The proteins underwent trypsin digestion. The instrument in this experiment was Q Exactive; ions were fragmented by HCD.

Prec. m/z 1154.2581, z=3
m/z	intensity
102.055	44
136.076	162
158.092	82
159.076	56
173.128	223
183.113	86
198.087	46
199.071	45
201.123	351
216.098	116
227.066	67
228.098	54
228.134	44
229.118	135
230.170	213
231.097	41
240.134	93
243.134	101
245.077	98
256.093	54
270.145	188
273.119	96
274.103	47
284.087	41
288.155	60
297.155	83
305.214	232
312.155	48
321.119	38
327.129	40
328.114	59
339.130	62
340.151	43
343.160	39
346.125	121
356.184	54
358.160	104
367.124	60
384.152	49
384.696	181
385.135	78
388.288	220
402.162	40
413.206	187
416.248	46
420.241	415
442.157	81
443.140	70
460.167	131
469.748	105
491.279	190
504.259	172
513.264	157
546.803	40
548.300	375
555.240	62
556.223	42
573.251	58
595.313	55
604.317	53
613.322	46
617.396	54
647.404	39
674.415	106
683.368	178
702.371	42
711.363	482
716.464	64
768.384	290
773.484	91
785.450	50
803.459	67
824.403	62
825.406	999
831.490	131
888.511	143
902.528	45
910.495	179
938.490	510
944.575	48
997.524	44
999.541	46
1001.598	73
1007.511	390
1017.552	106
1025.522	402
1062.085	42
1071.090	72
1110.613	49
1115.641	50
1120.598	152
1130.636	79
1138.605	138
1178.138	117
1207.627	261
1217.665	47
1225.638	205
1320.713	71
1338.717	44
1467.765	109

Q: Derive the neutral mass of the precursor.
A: The neutral mass is 3459.752 Da, from (m/z − 1.00728) × 3.

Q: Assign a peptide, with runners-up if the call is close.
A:
  (+304.21)-DAGYGGLSLSIEGPSK(+304.21)VDINTEDLEDGT (0.99)

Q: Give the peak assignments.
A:
825.406 b(6)
938.490 b(7)
711.363 b(4)
420.241 b(1)
1025.522 b(8)
1007.511 b(8)-18
548.300 b(3)
201.123 internal LS
768.384 b(5)
1207.627 b(10)-18
305.214 tag ion
173.128 internal LS-28
1225.638 b(10)
491.279 b(2)
270.145 internal SLS-18
910.495 a(7)
683.368 a(4)
136.076 imm. Y
1120.598 b(9)-18
1138.605 b(9)
229.118 internal DI
831.490 internal PSK(+304.21)VD
460.167 internal NTED
346.125 internal TED
1178.138 b(18)^2+
216.098 internal NT
1467.765 b(12)
674.415 internal GPSK(+304.21)
358.160 internal EDL
243.134 internal IE
245.077 internal ED
183.113 internal LS-18
1071.090 b(16)^2+
1320.713 b(11)-18
227.066 internal ED-18
716.464 internal PSK(+304.21)V
288.155 internal SLS
328.114 internal TED-18
159.076 y(2)-18
617.396 internal PSK(+304.21)
1110.613 a(9)
944.575 internal PSK(+304.21)VDI
274.103 y(3)-18
198.087 internal NT-18
997.524 a(8)
1338.717 b(11)
102.055 y(1)-18
228.134 internal IN
340.151 internal EDL-18
1062.085 b(16)-18^2+
231.097 internal TE
647.404 internal K(+304.21)VD
343.160 internal DIN

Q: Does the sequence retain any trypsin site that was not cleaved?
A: Uncut after K16; total 1.